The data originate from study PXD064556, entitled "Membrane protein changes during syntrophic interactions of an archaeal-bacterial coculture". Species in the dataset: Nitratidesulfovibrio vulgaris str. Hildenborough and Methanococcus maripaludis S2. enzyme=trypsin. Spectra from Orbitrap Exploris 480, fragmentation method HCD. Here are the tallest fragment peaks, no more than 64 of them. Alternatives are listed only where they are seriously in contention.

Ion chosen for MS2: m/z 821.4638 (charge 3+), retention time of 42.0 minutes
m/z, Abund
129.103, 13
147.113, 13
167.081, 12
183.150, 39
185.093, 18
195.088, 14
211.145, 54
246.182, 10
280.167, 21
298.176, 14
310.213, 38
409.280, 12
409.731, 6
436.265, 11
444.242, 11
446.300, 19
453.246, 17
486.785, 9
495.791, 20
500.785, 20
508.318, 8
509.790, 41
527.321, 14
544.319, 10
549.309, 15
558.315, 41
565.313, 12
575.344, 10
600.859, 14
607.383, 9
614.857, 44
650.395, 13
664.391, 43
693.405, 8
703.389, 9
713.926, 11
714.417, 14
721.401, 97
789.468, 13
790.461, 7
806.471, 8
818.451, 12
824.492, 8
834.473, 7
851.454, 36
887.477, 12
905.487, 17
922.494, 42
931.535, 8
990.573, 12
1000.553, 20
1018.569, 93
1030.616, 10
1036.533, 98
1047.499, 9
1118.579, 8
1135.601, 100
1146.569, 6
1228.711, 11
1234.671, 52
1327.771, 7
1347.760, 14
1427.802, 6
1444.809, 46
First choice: GHKIEGVPSLPLVVNAEFESLVK
P(correct): 99%
PTMs: none | Monoisotopic mass: 2461.3581 Da | Precursor error: +4.7 ppm | Bond coverage: 17 of 22 | Measured neutral mass: 2461.370 Da
Ions assigned: 129.103 y1-H2O, 147.113 y1, 167.081 internal-PS-H2O, 183.150 internal-LP-CO, 185.093 internal-PS, 195.088 b2, 211.145 internal-LP, 246.182 y2, 280.167 internal-PSL-H2O, 298.176 internal-PSL, 310.213 internal-PLV, 409.280 internal-PLVV, 409.731 b8²⁺, 436.265 b4, 444.242 b9-H2O²⁺, 446.300 y4, 453.246 b9²⁺, 500.785 b10-H2O²⁺, 508.318 internal-PSLPL, 509.790 b10²⁺, 549.309 b11-H2O²⁺, 558.315 b11²⁺, 565.313 b5, 575.344 y5, 607.383 internal-PSLPLV, 614.857 b12²⁺, 664.391 b13²⁺, 693.405 a7, 703.389 b7-H2O, 713.926 b14²⁺, 721.401 b7, 790.461 a8, 806.471 b16²⁺, 818.451 b8, 851.454 y7, 887.477 b9-H2O, 905.487 b9, 922.494 y8, 990.573 a10, 1000.553 b10-H2O, 1018.569 b10, 1036.533 y9, 1118.579 y10-NH3, 1135.601 y10, 1228.711 b12, 1234.671 y11, 1327.771 b13, 1347.760 y12, 1444.809 y13